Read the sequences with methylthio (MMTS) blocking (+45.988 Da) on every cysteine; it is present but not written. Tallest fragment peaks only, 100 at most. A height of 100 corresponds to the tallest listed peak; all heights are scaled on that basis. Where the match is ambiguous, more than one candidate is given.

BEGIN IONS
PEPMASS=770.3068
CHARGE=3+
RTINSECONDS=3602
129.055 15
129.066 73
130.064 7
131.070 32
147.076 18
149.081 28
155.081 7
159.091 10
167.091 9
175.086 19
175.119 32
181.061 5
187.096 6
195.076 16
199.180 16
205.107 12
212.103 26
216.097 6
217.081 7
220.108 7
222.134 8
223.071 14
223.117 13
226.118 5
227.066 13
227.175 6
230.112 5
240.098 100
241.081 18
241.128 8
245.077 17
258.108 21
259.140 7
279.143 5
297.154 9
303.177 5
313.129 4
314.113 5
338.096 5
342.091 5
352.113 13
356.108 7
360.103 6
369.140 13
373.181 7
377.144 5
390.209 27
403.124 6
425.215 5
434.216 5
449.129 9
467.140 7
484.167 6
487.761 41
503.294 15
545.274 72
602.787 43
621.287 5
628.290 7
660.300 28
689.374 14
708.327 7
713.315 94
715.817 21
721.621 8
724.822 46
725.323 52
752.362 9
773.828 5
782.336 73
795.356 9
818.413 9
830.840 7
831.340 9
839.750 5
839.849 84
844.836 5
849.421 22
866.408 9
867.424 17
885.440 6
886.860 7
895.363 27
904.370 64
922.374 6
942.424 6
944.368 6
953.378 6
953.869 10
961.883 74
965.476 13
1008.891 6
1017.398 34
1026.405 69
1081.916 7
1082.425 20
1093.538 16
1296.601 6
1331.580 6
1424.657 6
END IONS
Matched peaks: Imm-W at 159.091, y1 at 175.119, y3-NH3(2+) at 187.096, int(SQ) at 216.097, int(ED-CO) at 217.081, int(ED-H2O) at 227.066, a2 at 230.112, b2-H2O at 240.098, b2-NH3 at 241.081, int(ED) at 245.077, b2 at 258.108, y2 at 303.177, int(DED-H2O) at 342.091, int(DED) at 360.103, b3-H2O at 369.140, y3-NH3 at 373.181, y3 at 390.209, b4-H2O at 484.167, y7(2+) at 487.761, y4 at 503.294, y8(2+) at 545.274, y9(2+) at 602.787, y10(2+) at 660.300, y5 at 689.374, y11-H2O(2+) at 715.817, y11(2+) at 724.822, y11(2+) 13C at 725.323, y12-NH3(2+) at 773.828, y12(2+) at 782.336, y6 at 818.413, y13-H2O(2+) at 830.840, y13-NH3(2+) at 831.340, y13(2+) at 839.849, y14-H2O(2+) at 895.363, y14(2+) at 904.370, y15-NH3(2+) at 953.378, y15(2+) at 961.883, y16-H2O(2+) at 1017.398, y16(2+) at 1026.405, y17-NH3(2+) at 1081.916
Ranked matches:
- EQEDEDDEDDDREWISQR (confidence 99%)
Monoisotopic mass: 2307.9000 Da
Matched intensity: 60%
Cleavages seen: 16 of 17
Organism: Marchantia polymorpha
Order not shown by the fragments: E1-Q2

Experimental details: Organism(s): Marchantia polymorpha. Digestion: trypsin. The peptide ions were fragmented by HCD; the mass spectrometer was Orbitrap Exploris 480.